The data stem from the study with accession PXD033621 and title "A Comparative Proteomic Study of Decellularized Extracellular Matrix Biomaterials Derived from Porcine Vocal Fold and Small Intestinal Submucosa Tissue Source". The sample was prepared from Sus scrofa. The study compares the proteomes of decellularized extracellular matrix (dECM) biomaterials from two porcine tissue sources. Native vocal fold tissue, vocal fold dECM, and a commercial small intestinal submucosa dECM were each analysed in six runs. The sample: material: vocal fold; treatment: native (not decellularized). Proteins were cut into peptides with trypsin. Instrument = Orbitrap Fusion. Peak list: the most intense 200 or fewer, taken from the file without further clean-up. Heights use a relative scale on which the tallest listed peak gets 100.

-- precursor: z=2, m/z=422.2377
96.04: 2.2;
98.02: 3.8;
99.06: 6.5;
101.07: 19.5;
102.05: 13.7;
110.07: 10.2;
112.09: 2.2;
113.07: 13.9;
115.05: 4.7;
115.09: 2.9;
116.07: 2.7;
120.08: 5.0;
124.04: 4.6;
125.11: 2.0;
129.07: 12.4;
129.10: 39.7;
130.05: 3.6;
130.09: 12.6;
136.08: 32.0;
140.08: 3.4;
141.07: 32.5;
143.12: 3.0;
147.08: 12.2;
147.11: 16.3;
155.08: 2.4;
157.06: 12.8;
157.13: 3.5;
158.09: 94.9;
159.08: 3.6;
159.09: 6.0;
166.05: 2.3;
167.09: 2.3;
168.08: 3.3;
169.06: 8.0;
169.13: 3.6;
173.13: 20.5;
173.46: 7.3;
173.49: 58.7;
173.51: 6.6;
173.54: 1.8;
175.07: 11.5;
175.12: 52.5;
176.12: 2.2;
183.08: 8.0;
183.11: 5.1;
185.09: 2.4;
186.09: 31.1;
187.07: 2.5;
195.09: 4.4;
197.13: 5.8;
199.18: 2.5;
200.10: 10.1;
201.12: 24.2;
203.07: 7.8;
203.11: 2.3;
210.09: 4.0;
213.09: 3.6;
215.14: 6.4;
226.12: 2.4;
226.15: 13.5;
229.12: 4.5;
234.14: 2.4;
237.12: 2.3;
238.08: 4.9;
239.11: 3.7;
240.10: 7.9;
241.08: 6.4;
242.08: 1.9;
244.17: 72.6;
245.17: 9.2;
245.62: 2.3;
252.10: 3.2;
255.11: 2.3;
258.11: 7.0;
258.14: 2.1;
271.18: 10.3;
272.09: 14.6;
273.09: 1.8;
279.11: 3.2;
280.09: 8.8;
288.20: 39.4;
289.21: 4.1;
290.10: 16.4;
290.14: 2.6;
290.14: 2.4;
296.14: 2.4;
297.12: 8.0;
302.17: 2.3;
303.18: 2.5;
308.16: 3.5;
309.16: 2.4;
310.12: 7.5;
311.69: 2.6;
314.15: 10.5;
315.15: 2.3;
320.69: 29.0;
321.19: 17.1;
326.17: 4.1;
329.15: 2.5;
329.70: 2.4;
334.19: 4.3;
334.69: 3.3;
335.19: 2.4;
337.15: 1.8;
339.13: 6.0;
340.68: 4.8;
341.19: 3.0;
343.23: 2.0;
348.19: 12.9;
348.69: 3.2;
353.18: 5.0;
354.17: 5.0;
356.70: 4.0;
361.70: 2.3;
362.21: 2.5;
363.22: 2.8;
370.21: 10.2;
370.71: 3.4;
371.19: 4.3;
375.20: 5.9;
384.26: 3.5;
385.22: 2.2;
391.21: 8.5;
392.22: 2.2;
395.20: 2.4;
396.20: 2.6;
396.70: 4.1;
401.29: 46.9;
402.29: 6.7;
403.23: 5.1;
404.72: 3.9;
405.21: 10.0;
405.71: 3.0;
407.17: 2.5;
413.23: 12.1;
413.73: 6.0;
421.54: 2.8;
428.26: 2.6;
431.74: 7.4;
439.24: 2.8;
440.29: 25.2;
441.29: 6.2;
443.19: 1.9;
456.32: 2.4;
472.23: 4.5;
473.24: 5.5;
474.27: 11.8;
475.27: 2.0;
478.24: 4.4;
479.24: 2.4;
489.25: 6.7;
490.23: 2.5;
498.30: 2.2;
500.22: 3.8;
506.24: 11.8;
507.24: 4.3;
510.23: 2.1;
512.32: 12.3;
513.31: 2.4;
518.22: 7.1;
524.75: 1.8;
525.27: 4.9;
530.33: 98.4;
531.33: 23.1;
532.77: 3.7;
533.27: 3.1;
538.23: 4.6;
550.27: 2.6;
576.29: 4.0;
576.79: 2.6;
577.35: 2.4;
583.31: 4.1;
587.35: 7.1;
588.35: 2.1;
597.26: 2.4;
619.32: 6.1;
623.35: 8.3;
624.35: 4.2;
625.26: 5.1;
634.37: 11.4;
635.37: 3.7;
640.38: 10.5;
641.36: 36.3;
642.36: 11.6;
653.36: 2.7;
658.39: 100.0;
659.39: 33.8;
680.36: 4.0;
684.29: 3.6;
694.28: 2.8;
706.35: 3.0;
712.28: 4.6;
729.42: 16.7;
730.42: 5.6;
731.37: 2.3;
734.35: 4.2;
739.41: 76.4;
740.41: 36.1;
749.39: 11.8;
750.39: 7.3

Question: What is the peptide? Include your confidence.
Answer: NAQEILR [99%]

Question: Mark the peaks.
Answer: y5 at 658.39, y4 at 530.33, a2 at 158.09, y1 at 175.12, y3 at 401.29, y2 at 288.20, y5-NH3 at 641.36, y5 iso1 at 659.39, b2 at 186.09, y5-H2O++ at 320.69, y4 iso1 at 531.33, imm Q at 101.07, y5-H2O++ iso1 at 321.19, y6 at 729.42, imm E at 102.05, y4-H2O at 512.32, prec-H2O++ at 413.23, y5-NH3 iso1 at 642.36, y5-H2O at 640.38, b3 at 314.15, y2-NH3 at 271.18, b3-NH3 at 297.12, b2-NH3 at 169.06, y3 iso1 at 402.29, a2 iso1 at 159.09, prec-H2O++ iso1 at 413.73, int(QEI-H2O) at 353.18, int(QEI) at 371.19, y2 iso1 at 289.21, y6-NH3++ at 356.70, y3-NH3 at 384.26, b2-H2O at 168.08, int(AQE) at 329.15, b3-H2O at 296.14, y5++ at 329.70, b3 iso1 at 315.15, imm R-NH3 at 112.09, y1 iso1 at 176.12, b4 at 443.19
Likely interfering peptide: ISSDLDGHPVPK, charge 3, m/z 422.22; its peaks: y1 at 147.11, b2 at 201.12, y2 at 244.17, y3 at 343.23, y4 at 440.29, y5 at 577.35, y6 at 634.37, y7 at 749.39